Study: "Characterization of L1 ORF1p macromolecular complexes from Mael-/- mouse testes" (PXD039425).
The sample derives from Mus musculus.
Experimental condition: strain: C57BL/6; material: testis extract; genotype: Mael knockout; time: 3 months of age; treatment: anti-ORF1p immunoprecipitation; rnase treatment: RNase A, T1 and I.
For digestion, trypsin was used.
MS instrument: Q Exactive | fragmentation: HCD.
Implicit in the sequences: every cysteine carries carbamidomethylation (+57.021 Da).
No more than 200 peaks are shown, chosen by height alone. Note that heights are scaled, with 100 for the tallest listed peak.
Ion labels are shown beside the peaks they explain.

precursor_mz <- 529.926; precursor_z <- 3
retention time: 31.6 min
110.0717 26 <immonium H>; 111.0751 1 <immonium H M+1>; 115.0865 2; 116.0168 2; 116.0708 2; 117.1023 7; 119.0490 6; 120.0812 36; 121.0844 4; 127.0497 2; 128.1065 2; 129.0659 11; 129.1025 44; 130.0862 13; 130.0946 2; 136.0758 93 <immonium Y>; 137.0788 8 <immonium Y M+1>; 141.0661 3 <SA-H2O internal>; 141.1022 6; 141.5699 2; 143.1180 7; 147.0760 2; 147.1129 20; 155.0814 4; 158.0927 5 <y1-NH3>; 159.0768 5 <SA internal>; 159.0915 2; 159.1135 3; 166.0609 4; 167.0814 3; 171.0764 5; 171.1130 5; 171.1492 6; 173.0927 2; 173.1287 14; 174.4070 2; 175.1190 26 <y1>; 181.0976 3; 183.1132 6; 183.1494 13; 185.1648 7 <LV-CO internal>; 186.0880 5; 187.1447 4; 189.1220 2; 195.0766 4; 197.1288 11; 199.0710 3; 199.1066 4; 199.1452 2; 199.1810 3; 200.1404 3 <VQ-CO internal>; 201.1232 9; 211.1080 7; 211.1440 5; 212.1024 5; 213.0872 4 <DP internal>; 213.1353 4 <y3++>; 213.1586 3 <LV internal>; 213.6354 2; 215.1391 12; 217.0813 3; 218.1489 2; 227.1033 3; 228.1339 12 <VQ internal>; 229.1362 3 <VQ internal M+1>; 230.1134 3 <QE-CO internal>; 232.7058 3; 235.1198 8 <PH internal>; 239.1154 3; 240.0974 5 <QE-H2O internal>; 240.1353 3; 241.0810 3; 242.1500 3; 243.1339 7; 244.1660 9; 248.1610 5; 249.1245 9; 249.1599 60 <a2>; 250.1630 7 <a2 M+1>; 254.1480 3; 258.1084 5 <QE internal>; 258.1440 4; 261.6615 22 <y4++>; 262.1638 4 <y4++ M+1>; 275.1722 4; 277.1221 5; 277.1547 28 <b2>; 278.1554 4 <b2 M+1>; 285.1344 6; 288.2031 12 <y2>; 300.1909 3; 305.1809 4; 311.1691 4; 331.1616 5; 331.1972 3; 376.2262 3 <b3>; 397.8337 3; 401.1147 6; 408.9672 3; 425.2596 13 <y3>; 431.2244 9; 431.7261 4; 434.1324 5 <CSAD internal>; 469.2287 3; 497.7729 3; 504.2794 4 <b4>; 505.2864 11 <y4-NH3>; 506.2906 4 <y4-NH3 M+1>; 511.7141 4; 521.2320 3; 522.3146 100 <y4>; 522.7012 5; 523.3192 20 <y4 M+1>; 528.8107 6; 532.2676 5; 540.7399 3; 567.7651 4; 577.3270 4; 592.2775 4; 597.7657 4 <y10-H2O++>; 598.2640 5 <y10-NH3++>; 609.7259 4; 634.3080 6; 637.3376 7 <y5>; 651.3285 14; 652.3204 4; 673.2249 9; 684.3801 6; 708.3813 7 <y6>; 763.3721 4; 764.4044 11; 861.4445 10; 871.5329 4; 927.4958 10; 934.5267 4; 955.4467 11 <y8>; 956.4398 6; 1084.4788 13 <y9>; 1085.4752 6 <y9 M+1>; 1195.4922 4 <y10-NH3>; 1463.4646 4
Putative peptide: YLVQECSADPHLR [99%]
Elemental formula: C68H106N20O22S
Monoisotopic mass: 1586.7511 Da
Share of listed intensity explained: 50%
Source protein: Espin (Espn, Q9ET47)